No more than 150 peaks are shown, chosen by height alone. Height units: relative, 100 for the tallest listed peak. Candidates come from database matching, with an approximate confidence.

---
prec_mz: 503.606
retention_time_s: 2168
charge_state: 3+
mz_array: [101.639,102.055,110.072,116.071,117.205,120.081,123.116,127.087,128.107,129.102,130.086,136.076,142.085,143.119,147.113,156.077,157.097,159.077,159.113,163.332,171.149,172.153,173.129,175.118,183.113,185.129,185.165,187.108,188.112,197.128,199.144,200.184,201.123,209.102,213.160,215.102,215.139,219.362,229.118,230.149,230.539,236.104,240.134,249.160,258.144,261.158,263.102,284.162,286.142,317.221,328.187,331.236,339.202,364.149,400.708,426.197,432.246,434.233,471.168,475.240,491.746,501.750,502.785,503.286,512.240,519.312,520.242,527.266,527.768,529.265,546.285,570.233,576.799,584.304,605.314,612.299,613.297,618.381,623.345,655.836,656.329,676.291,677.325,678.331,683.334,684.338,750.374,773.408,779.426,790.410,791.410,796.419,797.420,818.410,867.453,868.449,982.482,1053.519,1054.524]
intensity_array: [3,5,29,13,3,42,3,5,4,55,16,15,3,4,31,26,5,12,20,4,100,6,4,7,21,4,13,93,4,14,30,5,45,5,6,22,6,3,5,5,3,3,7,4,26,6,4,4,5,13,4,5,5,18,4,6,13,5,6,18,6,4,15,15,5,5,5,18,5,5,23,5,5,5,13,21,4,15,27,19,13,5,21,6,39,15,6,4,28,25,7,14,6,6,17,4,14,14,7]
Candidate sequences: {"VVTGVAN[Deamidated]ALAHRYH": "very strong"}
Molecular formula: C67H105N21O19 | Calculated monoisotopic mass: 1507.7896 Da | Cleavages seen: 11 of 13 | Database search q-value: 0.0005 | Order not fixed by the main ion series: R12-Y13
Marked peaks:
ion	m/z
imm. H	110.072
imm. Y	136.076
y1	156.077
a2	171.149
a2+i	172.153
b2	199.144
VTG-H2O internal	240.134
VTG internal	258.144
b4-H2O	339.202
y7²⁺	434.233
y3	475.240
y8²⁺	491.746
y9²⁺	527.266
y9²⁺+i	527.768
y10²⁺	576.799
y11²⁺	605.314
y4	612.299
y4+i	613.297
y12²⁺	655.836
y5	683.334
y5+i	684.338
y6	796.419
y6+i	797.420
y7	867.453
y7+i	868.449
y8	982.482
y9	1053.519
y9+i	1054.524

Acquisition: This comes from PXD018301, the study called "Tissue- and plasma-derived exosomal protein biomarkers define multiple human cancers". Species listed for the study: Homo sapiens and Mus musculus. Sample details: strain: AsPC-1 (pancreatic cancer cell line); material: exosomes from cell culture supernatant; extract: sequential ultracentrifugation, tryptic digest. The proteins underwent trypsin digestion. These are HCD spectra.